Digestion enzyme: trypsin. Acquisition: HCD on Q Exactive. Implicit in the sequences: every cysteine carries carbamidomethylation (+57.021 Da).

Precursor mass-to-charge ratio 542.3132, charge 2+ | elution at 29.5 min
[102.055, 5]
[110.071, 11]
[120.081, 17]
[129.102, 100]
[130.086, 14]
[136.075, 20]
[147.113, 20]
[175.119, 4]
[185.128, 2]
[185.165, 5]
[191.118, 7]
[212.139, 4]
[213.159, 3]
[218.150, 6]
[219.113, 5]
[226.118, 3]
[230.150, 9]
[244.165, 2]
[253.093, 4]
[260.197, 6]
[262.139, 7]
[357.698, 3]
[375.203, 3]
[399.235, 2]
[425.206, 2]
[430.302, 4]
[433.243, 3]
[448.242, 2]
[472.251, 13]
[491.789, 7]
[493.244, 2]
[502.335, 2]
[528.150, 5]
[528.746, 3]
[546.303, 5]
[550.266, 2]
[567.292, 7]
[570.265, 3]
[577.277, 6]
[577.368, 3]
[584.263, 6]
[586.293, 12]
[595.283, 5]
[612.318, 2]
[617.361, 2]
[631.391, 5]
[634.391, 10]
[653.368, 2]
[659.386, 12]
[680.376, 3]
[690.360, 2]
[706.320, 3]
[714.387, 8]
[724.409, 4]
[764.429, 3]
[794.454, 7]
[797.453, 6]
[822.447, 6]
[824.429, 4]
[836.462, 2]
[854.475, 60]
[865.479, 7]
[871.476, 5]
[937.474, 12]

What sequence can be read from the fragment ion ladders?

The neutral mass calculated from the precursor m/z 542.3132 and charge 2+ is 1082.612 Da.

In the y series, reading runs from the C-terminus and begins at water plus a proton (19.018):
y1 147.113: +128.095 = K
y2 260.197: +113.084 = L/I
y4 430.302: +170.105 = possibly A + V, or G + L/I (order not shown)
y5 577.368: +147.066 = F
y6 634.391: +57.023 = G
y7 797.453: +163.062 = Y
y8 854.475: +57.022 = G
From the final y ion to the whole peptide (MH+): 229.14 = possibly K + T (order not shown)

From the N-terminus, the b series, with one proton (1.007) as its origin:
b2 230.150: +229.143 = possibly K + T (order not shown)
b? 824.429: +594.279 = a stretch that the mass alone does not identify
Delta mass, final b ion to full peptide (MH+ minus water): 241.18 = possibly K + L/I (order not shown)

Reading, N- to C-terminus: <229.143>GYGF<170.105>LK (unresolved stretches are given as masses). Read L as L or I.

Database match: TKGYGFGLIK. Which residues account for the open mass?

TK accounts for the 229.143 gap (calc. 229.143).
GL accounts for the 170.105 gap (calc. 170.106).
Calculated mass 1082.612 Da; observed 1082.612 Da.

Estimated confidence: near certain
Fragment matches:
y1 147.11
y2 260.20
y4 430.30
y5 577.37
y6 634.39
y7 797.45
y7++ 399.24
y8 854.48
y9++ 491.79
b2 230.15
b8 824.43
y1-H2O 129.10
y1-NH3 130.09
y6-NH3 617.36
b2-H2O 212.14
internal GFGL 375.20
Imm-F 120.08
Imm-Y 136.08